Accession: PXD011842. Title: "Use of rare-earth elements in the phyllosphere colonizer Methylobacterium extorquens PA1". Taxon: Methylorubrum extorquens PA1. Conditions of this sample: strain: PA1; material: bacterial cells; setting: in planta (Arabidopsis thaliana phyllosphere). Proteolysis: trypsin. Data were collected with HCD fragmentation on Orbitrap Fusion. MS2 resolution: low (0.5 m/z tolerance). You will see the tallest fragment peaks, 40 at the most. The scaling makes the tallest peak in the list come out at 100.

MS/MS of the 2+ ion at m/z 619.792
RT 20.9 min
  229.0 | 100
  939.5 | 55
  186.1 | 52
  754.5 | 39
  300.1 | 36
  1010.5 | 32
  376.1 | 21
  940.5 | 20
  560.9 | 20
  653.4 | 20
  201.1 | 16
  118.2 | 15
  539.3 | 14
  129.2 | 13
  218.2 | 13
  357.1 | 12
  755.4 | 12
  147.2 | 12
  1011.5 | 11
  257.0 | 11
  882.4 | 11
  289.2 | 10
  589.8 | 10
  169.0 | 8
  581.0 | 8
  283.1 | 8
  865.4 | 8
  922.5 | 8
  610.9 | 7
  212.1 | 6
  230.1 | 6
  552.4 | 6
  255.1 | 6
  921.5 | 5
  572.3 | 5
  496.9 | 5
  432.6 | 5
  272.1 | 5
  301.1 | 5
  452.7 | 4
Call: [+43.0058]-GQAGQTNYSAAK (prob. 85%)
Molecular formula: C50H79N17O20
Calculated monoisotopic mass: 1237.5687 Da
Bond coverage: 10 of 11
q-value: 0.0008
Neutral mass: 1237.569 Da
Peak identities:
147.2 y1+
218.2 y2+
289.2 y3+
376.1 y4+
539.3 y5+
653.4 y6+
754.5 y7+
882.4 y8+
939.5 y9+
1010.5 y10+
229.0 b2+
300.1 b3+
357.1 b4+
129.2 y1-H2O+
865.4 y8-NH3+
921.5 y9-H2O+
496.9 y10-H2O++
560.9 y11-H2O++
212.1 b2-NH3+
283.1 b3-NH3+
201.1 a2+
272.1 a3+
610.9 precursor-H2O++
755.4 y7+ 13C
940.5 y9+ 13C
1011.5 y10+ 13C